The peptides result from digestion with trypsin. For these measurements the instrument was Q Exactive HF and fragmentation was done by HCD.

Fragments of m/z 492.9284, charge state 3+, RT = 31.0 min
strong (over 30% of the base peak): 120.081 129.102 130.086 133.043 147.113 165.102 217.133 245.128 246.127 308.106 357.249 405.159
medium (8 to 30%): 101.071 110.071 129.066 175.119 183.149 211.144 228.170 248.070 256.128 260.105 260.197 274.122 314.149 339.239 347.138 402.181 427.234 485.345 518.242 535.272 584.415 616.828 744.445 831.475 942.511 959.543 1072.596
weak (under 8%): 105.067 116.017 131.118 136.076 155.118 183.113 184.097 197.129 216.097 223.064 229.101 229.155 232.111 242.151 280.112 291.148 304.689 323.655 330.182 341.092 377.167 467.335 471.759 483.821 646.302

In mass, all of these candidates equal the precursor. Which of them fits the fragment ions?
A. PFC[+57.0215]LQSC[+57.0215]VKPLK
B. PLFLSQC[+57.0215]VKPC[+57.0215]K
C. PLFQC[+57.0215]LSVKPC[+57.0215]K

The answer is PFC[+57.0215]LQSC[+57.0215]VKPLK, option A.

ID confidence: confident
Annotation: 101.071 [Imm-Q] | 120.081 [Imm-F] | 129.102 [y(1)-H2O] | 130.086 [y(1)-NH3] | 133.043 [Imm-C(cam)] | 147.113 [y(1)] | 183.149 [internal PL-CO] | 211.144 [internal PL] | 216.097 [internal QS] | 217.133 [a(2)] | 228.170 [internal VK] | 232.111 [internal C[+57.0215]V-CO] | 242.151 [internal LQ] | 245.128 [b(2)] | 246.127 [internal C[+57.0215]L-CO] | 248.070 [internal SC[+57.0215]] | 260.105 [internal C[+57.0215]V] | 260.197 [y(2)] | 274.122 [internal C[+57.0215]L] | 280.112 [internal FC[+57.0215]-CO] | 308.106 [internal FC[+57.0215]] | 339.239 [y(3)-H2O] | 347.138 [internal SC[+57.0215]V] | 357.249 [y(3)] | 377.167 [a(3)] | 402.181 [internal C[+57.0215]LQ] | 405.159 [b(3)] | 467.335 [y(4)-H2O] | 471.759 [y(8)-NH3++] | 485.345 [y(4)] | 518.242 [b(4)] | 584.415 [y(5)] | 616.828 [y(10)++] | 646.302 [b(5)] | 744.445 [y(6)] | 831.475 [y(7)] | 942.511 [y(8)-NH3] | 959.543 [y(8)]